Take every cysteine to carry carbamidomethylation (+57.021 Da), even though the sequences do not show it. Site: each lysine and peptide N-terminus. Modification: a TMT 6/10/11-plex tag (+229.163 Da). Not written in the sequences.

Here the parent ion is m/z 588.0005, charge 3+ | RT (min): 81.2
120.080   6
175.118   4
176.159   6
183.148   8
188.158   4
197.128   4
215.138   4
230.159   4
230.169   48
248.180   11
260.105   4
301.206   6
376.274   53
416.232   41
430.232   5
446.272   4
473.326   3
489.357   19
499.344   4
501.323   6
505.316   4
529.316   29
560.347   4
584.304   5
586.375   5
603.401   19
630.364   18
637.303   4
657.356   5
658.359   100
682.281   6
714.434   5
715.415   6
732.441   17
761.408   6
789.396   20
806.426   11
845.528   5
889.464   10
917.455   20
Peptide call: ADLEMQIENLK
Estimated confidence: 99%
Modifications: only the fixed ones
Elemental formula: C71[13C]8H134N16[15N]2O24S
Calculated mass: 1760.9748 Da
Precursor mass error: +2.8 ppm
Species: Homo sapiens
Residues the ladder does not order: none
Interpreted peaks: 658.359 (b4), 376.274 (y1), 230.169 (cleaved tag), 416.232 (b2), 529.316 (b3), 917.455 (b6), 789.396 (b5), 603.401 (y3), 489.357 (y2), 630.364 (a4), 732.441 (y4), 889.464 (a6), 761.408 (a5), 501.323 (a3), 715.415 (y4-17), 301.206 (b1), 845.528 (y5), 586.375 (y3-17), 714.434 (y4-18), 260.105 (MQ internal)

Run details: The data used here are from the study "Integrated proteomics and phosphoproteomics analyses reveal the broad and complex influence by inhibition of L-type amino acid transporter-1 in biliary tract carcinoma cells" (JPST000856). Origin (species): Homo sapiens. Sample conditions: strain: KKU-213; material: biliary tract cancer cells; extract: IMAC phosphopeptide enrichment. Proteins were cut into peptides with trypsin. The mass spectrometer used for acquisition was Q Exactive.